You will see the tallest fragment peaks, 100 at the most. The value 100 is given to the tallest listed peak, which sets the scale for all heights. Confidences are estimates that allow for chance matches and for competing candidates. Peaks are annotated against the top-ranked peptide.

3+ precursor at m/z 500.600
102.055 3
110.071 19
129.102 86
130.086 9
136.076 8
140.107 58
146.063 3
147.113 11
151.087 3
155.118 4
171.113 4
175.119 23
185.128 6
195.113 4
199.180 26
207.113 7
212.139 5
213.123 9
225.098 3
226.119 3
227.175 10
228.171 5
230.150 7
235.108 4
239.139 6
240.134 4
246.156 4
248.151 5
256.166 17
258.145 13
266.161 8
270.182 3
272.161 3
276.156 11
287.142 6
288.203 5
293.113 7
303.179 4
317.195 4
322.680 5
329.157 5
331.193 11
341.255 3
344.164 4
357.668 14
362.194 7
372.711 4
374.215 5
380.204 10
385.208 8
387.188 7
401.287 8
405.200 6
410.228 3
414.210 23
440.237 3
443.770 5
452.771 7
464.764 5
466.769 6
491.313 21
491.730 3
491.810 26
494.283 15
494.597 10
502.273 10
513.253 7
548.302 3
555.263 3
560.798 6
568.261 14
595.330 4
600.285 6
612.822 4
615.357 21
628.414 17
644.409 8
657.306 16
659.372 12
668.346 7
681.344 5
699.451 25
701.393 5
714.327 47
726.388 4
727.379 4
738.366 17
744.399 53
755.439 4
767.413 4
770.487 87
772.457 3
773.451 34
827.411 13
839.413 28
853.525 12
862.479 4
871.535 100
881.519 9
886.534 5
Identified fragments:
- y1 +K, 147.113
- y2 +E, 276.156
- y3 +E, 405.200
- y4 +Y, 568.261
- y5 +I, 681.344
- y6 +G, 738.366
- y7 +T, 839.413
- y9^2+ +PK[Propionyl], 560.798
- b2 +HK, 266.161
- b3 +N, 380.204
- b5^2+ +PK[Propionyl], 331.193
- b7^2+ +TG, 410.228
- b8^2+ +I, 466.769
- b9^2+ +Y, 548.302
- b10^2+ +E, 612.822
- y1-H2O, 129.102
- y1-NH3, 130.086
- y2-H2O, 258.145
- y3-H2O, 387.188
- b2-H2O, 248.151
- b3-H2O, 362.194
- b5-NH3^2+, 322.680
- b6-H2O^2+, 372.711
- precursor-H2O^3+, 494.597
- imm. E, 102.055
- imm. H, 110.071
- imm. Y, 136.076
Top candidate: HKNPK[Propionyl]TGIYEEK, probability 90%
PTMs: propionylation on K5
Molecular formula: C67H106N18O21
Calculated monoisotopic mass: 1498.7780 Da
Protein match: Calnexin (CANX, P27824)
Precursor neutral mass: 1498.778 Da

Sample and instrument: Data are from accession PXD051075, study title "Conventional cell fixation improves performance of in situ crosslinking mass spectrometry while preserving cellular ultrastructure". Species in the dataset: Escherichia coli and Homo sapiens. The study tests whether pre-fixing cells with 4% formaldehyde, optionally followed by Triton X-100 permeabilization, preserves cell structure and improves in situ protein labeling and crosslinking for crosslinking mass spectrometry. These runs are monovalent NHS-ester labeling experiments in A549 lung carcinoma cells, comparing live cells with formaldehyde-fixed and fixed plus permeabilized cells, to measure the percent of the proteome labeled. Protease for the digest: trypsin. Spectra from Orbitrap Eclipse, fragmentation method HCD.